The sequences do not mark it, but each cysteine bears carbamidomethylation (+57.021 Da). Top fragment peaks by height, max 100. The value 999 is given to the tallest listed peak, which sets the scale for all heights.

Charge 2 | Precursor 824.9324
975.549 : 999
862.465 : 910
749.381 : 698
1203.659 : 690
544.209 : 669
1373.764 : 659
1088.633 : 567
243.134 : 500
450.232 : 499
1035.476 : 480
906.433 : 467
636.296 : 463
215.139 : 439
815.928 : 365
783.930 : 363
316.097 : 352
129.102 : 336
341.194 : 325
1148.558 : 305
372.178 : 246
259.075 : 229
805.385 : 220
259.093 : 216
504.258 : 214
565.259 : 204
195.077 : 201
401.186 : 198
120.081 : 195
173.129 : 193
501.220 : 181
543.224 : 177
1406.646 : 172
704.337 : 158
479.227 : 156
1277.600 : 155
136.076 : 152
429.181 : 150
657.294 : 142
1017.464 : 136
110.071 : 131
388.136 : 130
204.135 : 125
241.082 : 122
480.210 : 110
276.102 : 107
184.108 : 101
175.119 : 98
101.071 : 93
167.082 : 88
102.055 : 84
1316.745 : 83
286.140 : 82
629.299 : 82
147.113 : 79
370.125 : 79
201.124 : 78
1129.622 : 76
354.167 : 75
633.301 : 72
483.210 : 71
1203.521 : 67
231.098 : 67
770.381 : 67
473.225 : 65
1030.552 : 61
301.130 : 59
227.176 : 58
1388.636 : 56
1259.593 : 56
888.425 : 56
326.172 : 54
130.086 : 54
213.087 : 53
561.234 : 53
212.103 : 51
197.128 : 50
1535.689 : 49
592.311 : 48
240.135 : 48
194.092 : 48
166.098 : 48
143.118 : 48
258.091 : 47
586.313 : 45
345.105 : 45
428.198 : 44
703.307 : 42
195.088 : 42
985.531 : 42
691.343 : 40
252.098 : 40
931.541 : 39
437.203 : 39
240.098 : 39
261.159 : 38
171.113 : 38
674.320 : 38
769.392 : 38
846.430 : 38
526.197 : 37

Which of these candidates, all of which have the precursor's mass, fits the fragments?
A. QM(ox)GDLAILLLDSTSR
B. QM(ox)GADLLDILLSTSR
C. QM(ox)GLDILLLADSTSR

C, sequence QM(ox)GLDILLLADSTSR.

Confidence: high
Fragment ions: a1 at 101.071 | internal-GL-CO at 143.118 | internal-GL at 171.113 | y1 at 175.119 | b2-CH4SO at 212.103 | internal-IL at 227.176 | b2-H2O at 258.091 | b2-NH3 at 259.075 | b2 at 276.102 | internal-GLD at 286.140 | b3-NH3 at 316.097 | b4-H2O at 428.198 | b4-NH3 at 429.181 | y4 at 450.232 | b5-H2O at 543.224 | b5-NH3 at 544.209 | b5 at 561.234 | y5 at 565.259 | y6 at 636.296 | b6-NH3 at 657.294 | b6 at 674.320 | y7 at 749.381 | b7-H2O at 769.392 | b7-NH3 at 770.381 | parent-H2O++ at 815.928 | y8 at 862.465 | y9 at 975.549 | y10 at 1088.633 | y11 at 1203.659 | y12 at 1316.745 | y13 at 1373.764